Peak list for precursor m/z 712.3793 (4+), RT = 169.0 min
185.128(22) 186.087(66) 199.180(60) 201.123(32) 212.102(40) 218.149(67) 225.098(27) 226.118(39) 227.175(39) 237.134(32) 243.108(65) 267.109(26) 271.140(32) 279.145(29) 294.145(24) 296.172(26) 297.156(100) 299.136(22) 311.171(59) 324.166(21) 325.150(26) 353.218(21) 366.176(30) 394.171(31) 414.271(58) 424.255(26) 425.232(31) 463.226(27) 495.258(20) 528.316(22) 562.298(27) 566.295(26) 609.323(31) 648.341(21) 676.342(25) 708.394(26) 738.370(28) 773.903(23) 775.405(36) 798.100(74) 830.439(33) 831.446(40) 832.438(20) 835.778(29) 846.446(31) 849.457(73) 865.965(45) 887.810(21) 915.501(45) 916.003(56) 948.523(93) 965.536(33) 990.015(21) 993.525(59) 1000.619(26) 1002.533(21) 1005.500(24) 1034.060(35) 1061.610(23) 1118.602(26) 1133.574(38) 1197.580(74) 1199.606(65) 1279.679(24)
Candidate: ANGVNPVEHVVALD(-h2o)GLSMIVHPSNPVAK - moderate, 80%
Observed mass: 2845.488 Da
Identified fragments: 186.087 b2, 201.123 y2-NH3, 218.149 y2, 225.098 b3-H2O, 243.108 b3, 271.140 int. NGV, 299.136 int. PSN, 311.171 int. VNP, 324.166 b4-H2O, 325.150 b4-NH3, 366.176 int. VEH, 414.271 y4, 425.232 y8++, 463.226 int. PVEH, 495.258 int. PSNPV, 528.316 y5, 562.298 int. PVEHV, 566.295 int. PSNPVA, 773.903 y15++, 775.405 b16-H2O++, 830.439 y16++, 831.446 y8-H2O, 835.778 y24+++, 849.457 y8, 865.965 y17++, 887.810 y26+++, 915.501 y18++, 916.003 y18++ 13C, 948.523 y9, 1061.610 y10, 1279.679 y12

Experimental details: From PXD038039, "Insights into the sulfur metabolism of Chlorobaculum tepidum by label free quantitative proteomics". The origin of the sample is Chlorobaculum tepidum TLS. Recorded for this sample: material: whole cell lysate; time: 20 hours post incubation. The protein sample was treated with trypsin for digestion. Peptides were fragmented with HCD.